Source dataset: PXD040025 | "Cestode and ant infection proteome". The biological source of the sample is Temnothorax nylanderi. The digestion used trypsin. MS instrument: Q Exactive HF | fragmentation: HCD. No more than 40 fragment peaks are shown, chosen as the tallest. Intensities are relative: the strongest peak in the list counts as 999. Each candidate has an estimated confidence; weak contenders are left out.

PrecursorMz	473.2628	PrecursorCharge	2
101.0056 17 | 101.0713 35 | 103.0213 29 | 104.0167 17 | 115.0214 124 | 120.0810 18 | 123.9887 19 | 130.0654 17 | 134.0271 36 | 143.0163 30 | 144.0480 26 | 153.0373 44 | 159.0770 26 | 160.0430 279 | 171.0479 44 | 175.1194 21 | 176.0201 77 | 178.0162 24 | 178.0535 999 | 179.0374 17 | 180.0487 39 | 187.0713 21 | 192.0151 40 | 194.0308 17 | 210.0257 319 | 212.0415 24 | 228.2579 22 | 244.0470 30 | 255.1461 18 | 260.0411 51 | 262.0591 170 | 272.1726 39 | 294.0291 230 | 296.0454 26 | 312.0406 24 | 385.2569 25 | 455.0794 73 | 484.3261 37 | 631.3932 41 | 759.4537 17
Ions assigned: imm(Q) at 101.0713; imm(F) at 120.0810; a2 at 159.0770; y1 at 175.1194; b2 at 187.0713; y2-NH3 at 255.1461; y2 at 272.1726; y3 at 385.2569; y4 at 484.3261; y5 at 631.3932; y6 at 759.4537
Best hit: GEQFVIPR
Est. probability: 0.90
Other contenders: none close
Chemical formula: C43H68N12O12 | Calculated monoisotopic mass: 944.5080 Da | Error: +3.3 ppm | Share of listed intensity explained: 9% | Measured neutral mass: 944.511 Da